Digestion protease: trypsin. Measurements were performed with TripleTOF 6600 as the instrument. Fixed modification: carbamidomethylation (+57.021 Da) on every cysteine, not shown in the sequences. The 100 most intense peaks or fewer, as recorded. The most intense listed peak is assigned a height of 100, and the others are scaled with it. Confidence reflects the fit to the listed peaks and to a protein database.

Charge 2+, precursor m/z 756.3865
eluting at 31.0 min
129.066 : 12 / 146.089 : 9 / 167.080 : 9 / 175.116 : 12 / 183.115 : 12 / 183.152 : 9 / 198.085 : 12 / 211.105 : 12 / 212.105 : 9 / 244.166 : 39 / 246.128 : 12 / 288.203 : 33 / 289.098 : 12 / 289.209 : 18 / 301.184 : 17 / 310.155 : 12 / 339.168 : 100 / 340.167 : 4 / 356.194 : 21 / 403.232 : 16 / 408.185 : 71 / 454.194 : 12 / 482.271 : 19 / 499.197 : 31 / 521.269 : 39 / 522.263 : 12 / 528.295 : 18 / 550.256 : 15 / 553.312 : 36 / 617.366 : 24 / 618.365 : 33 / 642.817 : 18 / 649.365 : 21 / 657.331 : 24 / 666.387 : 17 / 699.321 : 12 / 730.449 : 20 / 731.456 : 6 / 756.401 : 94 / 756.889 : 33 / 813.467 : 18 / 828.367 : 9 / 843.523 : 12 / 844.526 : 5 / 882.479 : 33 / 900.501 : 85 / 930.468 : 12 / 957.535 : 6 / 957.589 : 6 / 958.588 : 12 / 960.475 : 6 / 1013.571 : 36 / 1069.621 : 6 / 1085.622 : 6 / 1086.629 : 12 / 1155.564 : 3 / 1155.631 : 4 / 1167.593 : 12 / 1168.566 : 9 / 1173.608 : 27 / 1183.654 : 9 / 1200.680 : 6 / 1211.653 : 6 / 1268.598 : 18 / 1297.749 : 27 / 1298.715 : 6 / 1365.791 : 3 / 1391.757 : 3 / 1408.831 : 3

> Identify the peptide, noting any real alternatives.
(pyro)-QVQCISFIAHTPK
Confidence: 0.99

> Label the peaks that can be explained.
a(2) at 183.115, b(2) at 211.105, y(2) at 244.166, int QC at 289.098, b(3) at 339.168, y(4) at 482.271, b(4) at 499.197, y(5) at 553.312, y(11)-NH3^2 at 642.817, y(6)-NH3 at 649.365, y(6) at 666.387, b(6) at 699.321, y(7) at 813.467, b(7)-H2O at 828.367, y(8)-H2O at 882.479, y(8) at 900.501, y(9) at 1013.571, y(10) at 1173.608, b(11) at 1268.598

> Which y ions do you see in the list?
y2, y4, y5, y6, y7, y8, y9 and y10.

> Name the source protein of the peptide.
Ribulose bisphosphate carboxylase small subunit, chloroplastic (LOC105851539, A0A1S3DX02), residues 167 to 179 (shared; other genes: 1).

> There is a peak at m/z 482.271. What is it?
m/z: 482.271 | Ion: y(4) | Description: the last 4 residues (HTPK), charge 1+

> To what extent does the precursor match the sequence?
The m/z calculates to 756.3874, so the error is -1.2 ppm.